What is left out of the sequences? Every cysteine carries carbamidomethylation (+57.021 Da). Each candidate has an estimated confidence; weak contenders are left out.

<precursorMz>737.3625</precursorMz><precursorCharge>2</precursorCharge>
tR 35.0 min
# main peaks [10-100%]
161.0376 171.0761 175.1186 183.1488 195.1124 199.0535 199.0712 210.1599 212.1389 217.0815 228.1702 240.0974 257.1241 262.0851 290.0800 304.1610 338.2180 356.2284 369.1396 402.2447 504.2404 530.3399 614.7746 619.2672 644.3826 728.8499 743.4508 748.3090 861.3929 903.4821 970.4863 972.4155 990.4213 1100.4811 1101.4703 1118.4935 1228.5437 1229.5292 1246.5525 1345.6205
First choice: KVQQELEDAEER
Match confidence: confident, 99%
Formula: C60H100N18O25
Precursor error: -0.2 ppm
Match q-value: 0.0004
Observed mass: 1472.710 Da
Order not fixed by the main ion series: Q4-E5, A9-E10
Ion assignments: {"y1": 175.1186, "b2-H2O": 210.1599, "b2": 228.1702, "int QQ": 257.1241, "y2": 304.1610, "b3-H2O": 338.2180, "b3": 356.2284, "y4": 504.2404, "y10-H2O 2+": 614.7746, "y5": 619.2672, "parent-NH3 2+": 728.8499, "y6": 748.3090, "y7": 861.3929, "b8": 970.4863, "y9-H2O": 1100.4811, "y9-NH3": 1101.4703, "y9": 1118.4935, "y10-H2O": 1228.5437, "y10-NH3": 1229.5292, "y10": 1246.5525, "y11": 1345.6205}

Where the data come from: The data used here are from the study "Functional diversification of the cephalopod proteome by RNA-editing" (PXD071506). Organisms in this study: Homo sapiens and Doryteuthis pealeii. Digestion protease: trypsin. MS2 spectra: HCD, acquired on Orbitrap Exploris 480.